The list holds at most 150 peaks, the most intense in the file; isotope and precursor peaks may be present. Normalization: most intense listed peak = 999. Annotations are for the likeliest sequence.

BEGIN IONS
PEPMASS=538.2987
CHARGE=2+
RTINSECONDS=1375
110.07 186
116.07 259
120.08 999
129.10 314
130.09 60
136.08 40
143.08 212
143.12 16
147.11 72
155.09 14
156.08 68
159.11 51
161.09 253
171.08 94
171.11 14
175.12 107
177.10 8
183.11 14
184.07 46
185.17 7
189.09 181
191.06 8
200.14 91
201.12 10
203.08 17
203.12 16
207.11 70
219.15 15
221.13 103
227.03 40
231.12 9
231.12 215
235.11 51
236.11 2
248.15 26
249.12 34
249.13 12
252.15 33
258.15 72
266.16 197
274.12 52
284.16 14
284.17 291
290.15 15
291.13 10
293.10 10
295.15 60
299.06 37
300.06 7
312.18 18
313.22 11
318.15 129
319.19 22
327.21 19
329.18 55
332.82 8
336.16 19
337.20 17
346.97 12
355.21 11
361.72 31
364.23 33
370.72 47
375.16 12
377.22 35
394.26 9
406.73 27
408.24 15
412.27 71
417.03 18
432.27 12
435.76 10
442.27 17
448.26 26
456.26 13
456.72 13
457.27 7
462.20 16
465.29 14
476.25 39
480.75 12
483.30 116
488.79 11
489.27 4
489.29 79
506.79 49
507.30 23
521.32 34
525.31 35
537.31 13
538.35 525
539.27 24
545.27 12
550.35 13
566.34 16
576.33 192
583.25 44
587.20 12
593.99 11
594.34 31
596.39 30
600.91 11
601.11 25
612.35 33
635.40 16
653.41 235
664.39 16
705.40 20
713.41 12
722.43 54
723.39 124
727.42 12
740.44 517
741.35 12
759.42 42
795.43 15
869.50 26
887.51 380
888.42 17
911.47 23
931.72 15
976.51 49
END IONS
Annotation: H immonium (110.07) | F immonium (120.08) | y1-18 (129.10) | y1-17 (130.09) | int GL-28 (143.12) | y1 (147.11) | a2 (161.09) | b2-18 (171.08) | int GL (171.11) | b2 (189.09) | int AK (200.14) | int FS-28 (207.11) | int TF-28 (221.13) | int TF-18 (231.12) | int FS (235.11) | int FS isotope (236.11) | int TF (249.12) | int SGL (258.15) | y2-18 (266.16) | y2 (284.17) | int LAK (313.22) | b3-18 (318.15) | y6^2+ (327.21) | int SGLA (329.18) | b3 (336.16) | int AKH (337.20) | y7-18^2+ (361.72) | y7^2+ (370.72) | y3-18 (394.26) | y3 (412.27) | b5-18 (462.20) | y4-18 (465.29) | y4 (483.30) | y5 (596.39) | y6 (653.41) | y7-18 (722.43) | y7 (740.44) | y8-18 (869.50) | y8 (887.51) | b9-18 (911.47)
Interpretation: STFSGLAKHK
ID confidence: 0.99
PTMs: none
Monoisotopic mass: 1074.5822 Da
Matched intensity: 60%
Bonds covered: 8 of 9
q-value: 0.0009
Protein's organism: Homo sapiens
Precursor neutral mass: 1074.583 Da
Order taken from the database: S1-T2

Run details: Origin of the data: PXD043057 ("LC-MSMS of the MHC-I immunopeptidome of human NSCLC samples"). Biological source: Homo sapiens. Experimental condition: material: lung tumor tissue; clinical group: non-small cell lung carcinoma; extract: MHC class I immunoprecipitation (W6/32), eluted peptides. The peptides went into the measurement without being digested by a protease. Tandem mass spectra were obtained on orbitrap.